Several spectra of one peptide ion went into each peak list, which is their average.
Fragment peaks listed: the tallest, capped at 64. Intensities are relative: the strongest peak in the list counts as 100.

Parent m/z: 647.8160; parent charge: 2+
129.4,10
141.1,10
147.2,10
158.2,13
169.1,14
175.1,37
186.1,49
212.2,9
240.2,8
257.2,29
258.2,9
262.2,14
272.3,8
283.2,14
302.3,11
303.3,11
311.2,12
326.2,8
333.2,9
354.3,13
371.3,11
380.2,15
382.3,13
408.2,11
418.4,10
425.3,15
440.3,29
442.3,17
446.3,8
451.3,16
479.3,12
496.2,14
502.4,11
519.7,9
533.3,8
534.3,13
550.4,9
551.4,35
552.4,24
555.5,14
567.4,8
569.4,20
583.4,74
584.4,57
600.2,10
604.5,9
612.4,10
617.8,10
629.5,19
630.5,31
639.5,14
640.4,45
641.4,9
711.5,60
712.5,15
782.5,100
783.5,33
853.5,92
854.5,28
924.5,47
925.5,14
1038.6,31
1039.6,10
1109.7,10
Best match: ANANAAAAAEHQR
Estimated probability: 0.99
Other possibilities: none found
PTMs: none
Theoretical neutral mass: 1293.6174 Da
Residues the ladder does not order: none
Peak annotations: 158.2 = a2 or y1-NH3, 169.1 = b2-NH3, 175.1 = y1, 186.1 = b2, 240.2 = b3-NH3, 257.2 = b3, 303.3 = y2, 354.3 = b4-NH3, 371.3 = b4, 425.3 = b5-NH3, 440.3 = y3, 442.3 = b5, 496.2 = b6-NH3, 551.4 = y4-H2O, 555.5 = y11^2, 567.4 = b7-NH3, 569.4 = y4, 612.4 = y12^2, 640.4 = y5, 641.4 = y5+i, 711.5 = y6, 712.5 = y6+i, 782.5 = y7, 783.5 = y7+i, 853.5 = y8, 854.5 = y8+i, 924.5 = y9, 925.5 = y9+i, 1038.6 = y10, 1039.6 = y10+i, 1109.7 = y11

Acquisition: The sample was taken from Zea mays. The fragments were produced by HCD. Fragments were measured at unit resolution, so match them within 0.5 m/z.